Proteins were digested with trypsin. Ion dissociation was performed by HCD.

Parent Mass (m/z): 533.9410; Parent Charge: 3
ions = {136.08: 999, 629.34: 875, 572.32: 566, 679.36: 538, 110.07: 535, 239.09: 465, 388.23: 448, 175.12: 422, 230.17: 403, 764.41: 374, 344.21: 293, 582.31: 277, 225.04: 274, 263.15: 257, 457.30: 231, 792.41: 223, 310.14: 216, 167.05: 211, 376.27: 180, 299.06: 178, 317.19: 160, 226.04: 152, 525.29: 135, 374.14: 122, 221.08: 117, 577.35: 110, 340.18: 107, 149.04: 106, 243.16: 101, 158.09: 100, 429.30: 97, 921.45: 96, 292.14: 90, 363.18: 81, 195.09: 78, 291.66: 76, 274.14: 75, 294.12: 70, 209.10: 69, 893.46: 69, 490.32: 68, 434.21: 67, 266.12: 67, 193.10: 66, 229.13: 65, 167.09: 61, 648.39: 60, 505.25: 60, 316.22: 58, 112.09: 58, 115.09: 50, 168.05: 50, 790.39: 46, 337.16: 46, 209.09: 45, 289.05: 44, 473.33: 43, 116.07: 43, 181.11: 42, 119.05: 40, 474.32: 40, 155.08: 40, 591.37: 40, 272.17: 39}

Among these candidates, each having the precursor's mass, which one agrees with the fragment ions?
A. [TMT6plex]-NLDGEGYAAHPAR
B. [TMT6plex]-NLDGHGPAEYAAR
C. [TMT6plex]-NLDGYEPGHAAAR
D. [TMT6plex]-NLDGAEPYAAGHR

Candidate C. b and y ions matched in the spectrum: 5 for A, 6 for B, 15 for C and 5 for D.

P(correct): 99%
Interpreted peaks: 110.07 [immonium H] | 112.09 [immonium R-NH3] | 136.08 [immonium Y] | 155.08 [int. PG] | 158.09 [y(1)-NH3] | 167.09 [int. GH-CO] | 175.12 [y(1)] | 181.11 [int. HA-CO] | 195.09 [int. GH] | 209.10 [int. HA] | 229.13 [y(2)-NH3] | 230.17 [tag ion] | 263.15 [y(5)++] | 266.12 [int. GHA] | 291.66 [y(6)++] | 292.14 [int. PGH] | 316.22 [a(1)] | 317.19 [y(3)] | 337.16 [int. GHAA] | 340.18 [y(7)++] | 344.21 [b(1)] | 363.18 [int. PGHA] | 388.23 [y(4)] | 429.30 [a(2)] | 434.21 [int. PGHAA] | 457.30 [b(2)] | 505.25 [int. PGHAAA] | 525.29 [y(5)] | 572.32 [b(3)] | 582.31 [y(6)] | 629.34 [b(4)] | 679.36 [y(7)] | 764.41 [a(5)] | 790.39 [y(8)-H2O] | 792.41 [b(5)] | 893.46 [a(6)] | 921.45 [b(6)]